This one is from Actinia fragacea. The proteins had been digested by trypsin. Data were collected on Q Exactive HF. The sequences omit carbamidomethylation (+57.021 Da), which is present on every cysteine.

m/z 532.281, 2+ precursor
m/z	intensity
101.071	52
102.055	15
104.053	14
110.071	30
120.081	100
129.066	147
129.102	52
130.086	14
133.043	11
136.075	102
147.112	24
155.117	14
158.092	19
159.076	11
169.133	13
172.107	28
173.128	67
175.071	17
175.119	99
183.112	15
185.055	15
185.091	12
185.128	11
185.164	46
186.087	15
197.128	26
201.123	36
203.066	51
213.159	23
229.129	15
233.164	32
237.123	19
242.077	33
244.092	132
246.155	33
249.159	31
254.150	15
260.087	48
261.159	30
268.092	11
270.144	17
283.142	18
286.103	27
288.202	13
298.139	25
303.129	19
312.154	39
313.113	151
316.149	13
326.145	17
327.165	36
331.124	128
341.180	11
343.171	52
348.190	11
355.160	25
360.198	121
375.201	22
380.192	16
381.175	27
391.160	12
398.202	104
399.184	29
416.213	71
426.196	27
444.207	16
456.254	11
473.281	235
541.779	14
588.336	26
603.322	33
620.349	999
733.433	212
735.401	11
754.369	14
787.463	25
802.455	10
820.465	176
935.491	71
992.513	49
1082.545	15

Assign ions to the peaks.
101.071 [a(2)] | 120.081 [immonium F] | 129.066 [b(2)] | 158.092 [y(1)-NH3] | 173.128 [int SI-CO] | 175.071 [int DS-CO] | 175.119 [y(1)] | 183.112 [int SI-H2O] | 185.055 [int DS-H2O] | 186.087 [int NA] | 201.123 [int SI] | 203.066 [int DS] | 229.129 [y(2)-NH3] | 233.164 [int IF-CO] | 242.077 [int GDS-H2O] | 244.092 [b(3)] | 246.155 [y(2)] | 260.087 [int GDS] | 261.159 [int IF] | 298.139 [int DSI-H2O] | 303.129 [a(4)] | 313.113 [b(4)-H2O] | 316.149 [int DSI] | 331.124 [b(4)] | 343.171 [y(3)-NH3] | 348.190 [int SIF] | 360.198 [y(3)] | 375.201 [int FIN] | 416.213 [a(5)] | 426.196 [b(5)-H2O] | 444.207 [b(5)] | 456.254 [y(4)-NH3] | 473.281 [y(4)] | 603.322 [y(5)-NH3] | 620.349 [y(5)] | 733.433 [y(6)] | 802.455 [y(7)-H2O] | 820.465 [y(7)] | 935.491 [y(8)] | 992.513 [y(9)]

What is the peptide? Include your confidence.
AGDSIFINAR, probability 99%